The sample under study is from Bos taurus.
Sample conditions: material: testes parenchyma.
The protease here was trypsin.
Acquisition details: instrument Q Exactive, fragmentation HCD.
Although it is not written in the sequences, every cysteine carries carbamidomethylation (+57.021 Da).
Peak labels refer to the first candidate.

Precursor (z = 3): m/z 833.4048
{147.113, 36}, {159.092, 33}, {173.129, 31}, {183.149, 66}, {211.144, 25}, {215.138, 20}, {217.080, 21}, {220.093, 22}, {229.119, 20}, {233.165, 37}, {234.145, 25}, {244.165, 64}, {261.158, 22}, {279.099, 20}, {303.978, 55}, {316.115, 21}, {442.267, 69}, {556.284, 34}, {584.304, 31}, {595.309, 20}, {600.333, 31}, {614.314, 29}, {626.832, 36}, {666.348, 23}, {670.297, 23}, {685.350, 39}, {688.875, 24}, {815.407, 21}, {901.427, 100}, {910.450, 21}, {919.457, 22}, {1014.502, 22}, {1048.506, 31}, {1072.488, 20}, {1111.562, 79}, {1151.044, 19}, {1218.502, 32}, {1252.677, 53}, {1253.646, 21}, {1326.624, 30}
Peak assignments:
147.113,y1
233.165,a2
244.165,y2
261.158,b2
442.267,y4
556.284,y11(2+)
614.314,y6
685.350,y7
901.427,y9
1014.502,y10
1111.562,y11
Sequence: FLPITTSYDYDAPISEAGDPTPK
Chance of being right: 90%
Modifications: none
Elemental formula: C114H168N24O39
Error: +1.0 ppm
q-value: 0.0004
Precursor neutral mass: 2497.193 Da